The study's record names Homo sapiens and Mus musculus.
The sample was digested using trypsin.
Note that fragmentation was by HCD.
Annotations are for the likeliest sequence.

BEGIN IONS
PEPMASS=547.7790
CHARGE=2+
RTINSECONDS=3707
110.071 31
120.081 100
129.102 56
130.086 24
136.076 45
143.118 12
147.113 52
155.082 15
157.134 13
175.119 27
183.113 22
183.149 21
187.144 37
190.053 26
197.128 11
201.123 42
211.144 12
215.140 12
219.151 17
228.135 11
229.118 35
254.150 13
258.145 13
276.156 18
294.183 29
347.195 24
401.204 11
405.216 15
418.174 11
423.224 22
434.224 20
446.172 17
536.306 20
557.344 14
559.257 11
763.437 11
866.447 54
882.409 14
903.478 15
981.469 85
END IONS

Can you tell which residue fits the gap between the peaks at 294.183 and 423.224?
That is a gap of 129.041, so it matches glutamate (E) (residue mass 129.043).

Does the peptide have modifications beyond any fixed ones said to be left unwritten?
No, none.

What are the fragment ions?
y1	147.11
y2	294.18
y3	423.22
y4	536.31
y6	763.44
y7	866.45
y8	981.47
b2	229.12
b4	446.17
b5	559.26
y1-H2O	129.10
y1-NH3	130.09
y3-H2O	405.22
a2	201.12
a4	418.17
int. NL	228.14
imm. F	120.08

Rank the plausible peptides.
IDCNLLEFK 0.99

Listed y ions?
y1, y2, y3, y4, y6, y7 and y8.

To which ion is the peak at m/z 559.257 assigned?
m/z 559.257 represents b5, namely the first 5 residues (IDCNL), charge 1+.

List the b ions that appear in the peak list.
b2, b4 and b5.

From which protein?
V-type proton ATPase subunit C 1 (ATP6V1C1, P21283, Homo sapiens), residues 374 to 382; number of other genes with the same peptide: 1.